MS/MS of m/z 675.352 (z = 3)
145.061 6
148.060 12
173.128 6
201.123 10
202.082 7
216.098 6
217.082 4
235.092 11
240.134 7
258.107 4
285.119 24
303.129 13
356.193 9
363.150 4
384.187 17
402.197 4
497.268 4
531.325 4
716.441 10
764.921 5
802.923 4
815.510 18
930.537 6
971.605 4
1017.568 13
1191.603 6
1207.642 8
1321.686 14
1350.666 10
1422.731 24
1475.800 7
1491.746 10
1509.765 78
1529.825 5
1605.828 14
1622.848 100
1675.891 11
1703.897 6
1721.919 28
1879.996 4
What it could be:
1. SGGTVLSTNW[Trp->Kynurenin]SDVGKRKVE 90%
Molecular formula: C85H142N26O31
Cleavages seen: 14 of 18
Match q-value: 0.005
Protein: Protein SGT1 homolog (SUGT1, Q9Y2Z0)
Residues whose order the peaks leave open: S1-G2, G14-K15, R16-V18
Assignments: 145.061 = b2; 148.060 = y1; 173.128 = int(TV-CO); 201.123 = int(TV); 202.082 = b3; 216.098 = int(TN); 285.119 = b4-H2O; 303.129 = b4; 384.187 = b5-H2O; 402.197 = b5; 497.268 = b6-H2O; 531.325 = y4; 716.441 = y6; 802.923 = y14-H2O^2; 815.510 = y7; 930.537 = y8; 1017.568 = y9; 1207.642 = y10; 1321.686 = y11; 1422.731 = y12; 1491.746 = y13-H2O; 1509.765 = y13; 1605.828 = y14-NH3; 1622.848 = y14; 1703.897 = y15-H2O; 1721.919 = y15; 1879.996 = y17

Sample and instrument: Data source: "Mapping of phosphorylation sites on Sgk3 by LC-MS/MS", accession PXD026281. Sample organism: Homo sapiens. Sample details: strain: HEK 293T cells (expression host); material: purified recombinant Sgk3 protein; extract: GluC digest. Digestion of the proteins employed Glu-C. Mass spectrometer: Q Exactive. Fragment peaks have been charge-reduced to 1+ wherever their charge could be determined.